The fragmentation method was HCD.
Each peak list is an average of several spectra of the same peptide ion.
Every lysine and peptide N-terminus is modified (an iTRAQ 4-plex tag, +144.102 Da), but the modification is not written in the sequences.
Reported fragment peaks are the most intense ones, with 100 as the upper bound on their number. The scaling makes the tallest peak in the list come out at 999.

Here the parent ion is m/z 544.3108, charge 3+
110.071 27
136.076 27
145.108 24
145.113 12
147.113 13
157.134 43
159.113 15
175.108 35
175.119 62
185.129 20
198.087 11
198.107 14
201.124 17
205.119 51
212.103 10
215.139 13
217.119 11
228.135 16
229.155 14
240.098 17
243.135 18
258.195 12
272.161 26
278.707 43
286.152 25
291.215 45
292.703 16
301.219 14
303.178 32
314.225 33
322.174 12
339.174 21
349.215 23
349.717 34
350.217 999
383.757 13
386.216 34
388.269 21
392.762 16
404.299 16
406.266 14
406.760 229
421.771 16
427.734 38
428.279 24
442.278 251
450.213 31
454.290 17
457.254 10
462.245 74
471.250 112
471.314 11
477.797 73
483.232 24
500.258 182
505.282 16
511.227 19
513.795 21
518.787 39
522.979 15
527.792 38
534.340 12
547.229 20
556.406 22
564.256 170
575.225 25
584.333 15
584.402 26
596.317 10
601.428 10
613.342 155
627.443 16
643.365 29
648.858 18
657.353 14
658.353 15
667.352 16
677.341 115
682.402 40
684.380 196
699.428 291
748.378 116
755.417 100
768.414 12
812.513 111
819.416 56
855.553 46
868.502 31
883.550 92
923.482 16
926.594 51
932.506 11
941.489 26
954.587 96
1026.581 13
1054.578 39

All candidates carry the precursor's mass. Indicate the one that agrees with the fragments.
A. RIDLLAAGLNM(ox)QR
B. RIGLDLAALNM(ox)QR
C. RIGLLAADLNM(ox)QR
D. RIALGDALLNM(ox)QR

Best fit: B
The matched b and y ions number 10 for A, 21 for B, 13 for C and 10 for D.

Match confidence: secure, 99%
Peaks accounted for: 145.11 -> tag ion; 157.13 -> int LA-CO; 175.12 -> y1+; 185.13 -> int LA; 228.14 -> int LN; 286.15 -> y2-NH3+; 292.70 -> b4++; 303.18 -> y2+; 339.17 -> y5++; 350.22 -> b5++; 386.22 -> y3-CH4SO+; 406.76 -> b6++; 442.28 -> b7++; 450.21 -> y3+; 454.29 -> b3-NH3+; 471.31 -> b3+; 477.80 -> b8++; 500.26 -> y4-CH4SO+; 522.98 -> prec-CH4SO+++; 534.34 -> b9++; 547.23 -> y4-NH3+; 556.41 -> a4+; 564.26 -> y4+; 584.40 -> b4+; 613.34 -> y5-CH4SO+; 657.35 -> y12-NH3++; 677.34 -> y5+; 682.40 -> b5-NH3+; 684.38 -> y6-CH4SO+; 699.43 -> b5+; 748.38 -> y6+; 755.42 -> y7-CH4SO+; 812.51 -> b6+; 819.42 -> y7+; 855.55 -> a7+; 868.50 -> y8-CH4SO+; 883.55 -> b7+; 926.59 -> a8+; 932.51 -> y8+; 954.59 -> b8+